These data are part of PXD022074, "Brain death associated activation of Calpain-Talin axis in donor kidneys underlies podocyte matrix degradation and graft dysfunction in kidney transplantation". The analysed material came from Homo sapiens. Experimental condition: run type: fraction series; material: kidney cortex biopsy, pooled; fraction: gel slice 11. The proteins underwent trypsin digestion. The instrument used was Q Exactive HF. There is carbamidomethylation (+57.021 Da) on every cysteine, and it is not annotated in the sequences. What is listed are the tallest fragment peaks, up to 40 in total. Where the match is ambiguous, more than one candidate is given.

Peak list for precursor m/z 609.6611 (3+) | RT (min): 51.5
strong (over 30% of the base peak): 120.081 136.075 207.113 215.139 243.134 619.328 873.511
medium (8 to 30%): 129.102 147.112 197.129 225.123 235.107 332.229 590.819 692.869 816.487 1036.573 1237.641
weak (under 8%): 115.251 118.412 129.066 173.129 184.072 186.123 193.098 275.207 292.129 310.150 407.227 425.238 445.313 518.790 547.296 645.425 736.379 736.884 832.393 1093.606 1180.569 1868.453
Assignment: EIISFGSGYGGNSLLGKK
Confidence: 0.99
Next best: none in contention
Modifications: none
Formula: C82H131N21O26
Bond coverage: 14 of 17
Precursor neutral mass: 1825.961 Da
Order not fixed by the main ion series: E1-I2, G11-N12, S13-L14
Assigned peaks:
215.139  a(2)
873.511  y(9)
207.113  internal SF-CO
120.081  imm. F
619.328  y(13)++
136.075  imm. Y
243.134  b(2)
332.229  y(3)
1237.641  y(13)
129.102  y(1)-H2O
692.869  y(14)++
147.112  y(1)
1036.573  y(10)
816.487  y(8)
235.107  internal SF
225.123  b(2)-H2O
590.819  y(12)++
1093.606  y(11)
736.884  y(15)++ isotope
445.313  y(4)
547.296  y(11)++
292.129  internal SFG
186.123  internal GK
736.379  y(15)++
518.790  y(10)++
275.207  y(2)
425.238  b(4)-H2O
645.425  y(6)